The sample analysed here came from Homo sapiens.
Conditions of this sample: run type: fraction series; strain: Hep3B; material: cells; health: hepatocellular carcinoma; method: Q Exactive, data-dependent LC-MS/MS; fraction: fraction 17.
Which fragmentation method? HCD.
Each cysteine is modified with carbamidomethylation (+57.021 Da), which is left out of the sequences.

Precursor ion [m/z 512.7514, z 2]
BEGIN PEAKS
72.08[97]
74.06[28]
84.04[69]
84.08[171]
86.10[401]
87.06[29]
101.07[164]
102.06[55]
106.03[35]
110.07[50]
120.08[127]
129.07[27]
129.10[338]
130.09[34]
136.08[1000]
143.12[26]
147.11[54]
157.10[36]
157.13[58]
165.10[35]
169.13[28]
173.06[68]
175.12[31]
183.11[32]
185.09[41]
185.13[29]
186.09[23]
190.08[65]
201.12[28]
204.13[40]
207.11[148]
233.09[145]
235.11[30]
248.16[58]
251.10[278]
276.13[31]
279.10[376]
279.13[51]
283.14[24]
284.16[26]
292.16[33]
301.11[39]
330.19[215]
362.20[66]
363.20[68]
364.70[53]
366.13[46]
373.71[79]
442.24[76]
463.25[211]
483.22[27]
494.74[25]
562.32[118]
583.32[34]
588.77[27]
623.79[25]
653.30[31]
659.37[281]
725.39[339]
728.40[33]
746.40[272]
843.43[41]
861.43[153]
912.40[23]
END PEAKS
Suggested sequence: YDSPVTNTK
Certainty: confident
Molecular formula: C44H69N11O17
Calculated mass: 1023.4873 Da
Precursor mass error: +0.9 ppm
Explained intensity: 63%
Cleavages seen: 8 of 8
Protein: Acyl-CoA synthetase short-chain family member 3, mitochondrial (ACSS3, Q9H6R3)
Protein positions: 133-141
Taxon: Homo sapiens
Precursor neutral mass: 1023.488 Da
Residues the ladder does not order: none
Assigned peaks: 72.08 = imm V; 74.06 = imm T; 84.08 = imm K-NH3; 87.06 = imm N; 129.10 = y1-H2O; 130.09 = y1-NH3; 136.08 = imm Y; 147.11 = y1; 157.10 = internal SP-CO; 183.11 = internal VT-H2O; 185.09 = internal SP; 201.12 = internal VT; 248.16 = y2; 251.10 = a2; 279.10 = b2; 284.16 = internal SPV; 330.19 = y6++; 362.20 = y3; 364.70 = y7-H2O++; 366.13 = b3; 373.71 = y7++; 463.25 = y4; 562.32 = y5; 659.37 = y6; 728.40 = y7-H2O; 746.40 = y7; 843.43 = y8-H2O; 861.43 = y8